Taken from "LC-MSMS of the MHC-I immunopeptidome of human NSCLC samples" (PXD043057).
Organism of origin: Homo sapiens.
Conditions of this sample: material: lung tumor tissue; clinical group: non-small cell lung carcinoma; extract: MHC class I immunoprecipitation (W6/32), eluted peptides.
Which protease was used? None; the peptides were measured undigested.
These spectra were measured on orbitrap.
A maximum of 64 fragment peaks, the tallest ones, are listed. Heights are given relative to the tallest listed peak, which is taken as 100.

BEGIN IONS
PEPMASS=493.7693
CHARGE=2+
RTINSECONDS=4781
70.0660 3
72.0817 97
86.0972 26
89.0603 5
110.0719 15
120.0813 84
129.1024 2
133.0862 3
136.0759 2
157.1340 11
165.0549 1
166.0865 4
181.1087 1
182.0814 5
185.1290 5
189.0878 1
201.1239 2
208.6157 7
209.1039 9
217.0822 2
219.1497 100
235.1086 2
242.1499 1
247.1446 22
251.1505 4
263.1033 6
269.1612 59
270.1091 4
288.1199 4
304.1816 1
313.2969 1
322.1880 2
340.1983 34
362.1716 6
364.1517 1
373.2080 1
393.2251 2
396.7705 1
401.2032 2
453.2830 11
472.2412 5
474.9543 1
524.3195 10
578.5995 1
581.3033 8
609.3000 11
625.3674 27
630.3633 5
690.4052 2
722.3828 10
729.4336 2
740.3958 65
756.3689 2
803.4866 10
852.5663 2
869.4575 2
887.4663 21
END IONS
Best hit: VFDTAIAHL
Confidence: near certain, 99%
Modifications: none; Formula: C46H71N11O13; Calculated monoisotopic mass: 985.5233 Da; Intensity explained: 88%; Cleavages seen: 7 of 8; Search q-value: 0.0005; Neutral mass: 985.524 Da; Residues whose order the peaks leave open: H8-L9
Ions assigned: 72.0817 V immonium, 86.0972 L/I immonium, 110.0719 H immonium, 120.0813 F immonium, 157.1340 internal AI-CO, 181.1087 internal AH-CO, 185.1290 internal AI, 189.0878 internal DT-CO, 209.1039 internal AH, 217.0822 internal DT, 219.1497 a2, 235.1086 internal FD-CO, 247.1446 b2, 251.1505 y2-H2O, 263.1033 internal FD, 269.1612 y2, 270.1091 internal DTA-H2O, 288.1199 internal DTA, 304.1816 y6-H2O^2+, 322.1880 y3-H2O, 340.1983 y3, 362.1716 b3, 364.1517 internal FDT, 393.2251 internal AIAH, 401.2032 internal DTAI, 453.2830 y4, 524.3195 y5, 625.3674 y6, 722.3828 y7-H2O, 740.3958 y7, 869.4575 y8-H2O, 887.4663 y8